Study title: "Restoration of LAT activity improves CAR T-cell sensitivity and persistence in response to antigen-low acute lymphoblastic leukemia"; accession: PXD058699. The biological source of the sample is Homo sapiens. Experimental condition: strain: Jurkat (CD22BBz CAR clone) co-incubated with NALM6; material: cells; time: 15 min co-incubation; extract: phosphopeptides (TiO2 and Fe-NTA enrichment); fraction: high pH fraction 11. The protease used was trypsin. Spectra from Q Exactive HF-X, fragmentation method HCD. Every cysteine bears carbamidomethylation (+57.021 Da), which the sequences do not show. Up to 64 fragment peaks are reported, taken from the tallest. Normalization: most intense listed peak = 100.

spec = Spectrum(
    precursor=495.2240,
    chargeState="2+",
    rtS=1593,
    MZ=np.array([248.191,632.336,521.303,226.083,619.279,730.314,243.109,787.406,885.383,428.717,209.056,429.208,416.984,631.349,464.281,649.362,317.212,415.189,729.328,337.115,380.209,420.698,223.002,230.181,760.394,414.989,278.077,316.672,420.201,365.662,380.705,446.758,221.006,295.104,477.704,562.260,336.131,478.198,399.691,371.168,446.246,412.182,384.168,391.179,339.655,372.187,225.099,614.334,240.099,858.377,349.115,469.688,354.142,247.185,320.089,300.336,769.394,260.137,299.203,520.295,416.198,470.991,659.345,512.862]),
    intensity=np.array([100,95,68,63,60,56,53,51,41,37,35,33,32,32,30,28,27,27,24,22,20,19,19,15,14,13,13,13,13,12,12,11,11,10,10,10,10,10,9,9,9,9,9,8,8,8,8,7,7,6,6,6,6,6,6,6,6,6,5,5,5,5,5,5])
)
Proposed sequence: NQQGFS[Phospho]PK[Label:2H(4)], near certain
Calculated monoisotopic mass: 988.4317 Da
Precursor mass error: +1.7 ppm
Backbone bonds with an ion: 5 of 7
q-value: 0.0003
Protein: Kinesin-like protein KIF15 (KIF15, Q9NS87)
Residues the ladder does not order: N1-Q2, P7-K8
What each peak is: 225.099 b2-H2O, 226.083 b2-NH3, 230.181 y2-H2O, 243.109 b2, 248.191 y2, 317.212 y3-H3PO4, 354.142 b3-NH3, 365.662 y6-NH3++, 371.168 b3, 415.189 y3, 464.281 y4-H3PO4, 521.303 y5-H3PO4, 562.260 y4, 619.279 y5, 649.362 y6-H3PO4, 729.328 y6-H2O, 730.314 y6-NH3, 858.377 y7-NH3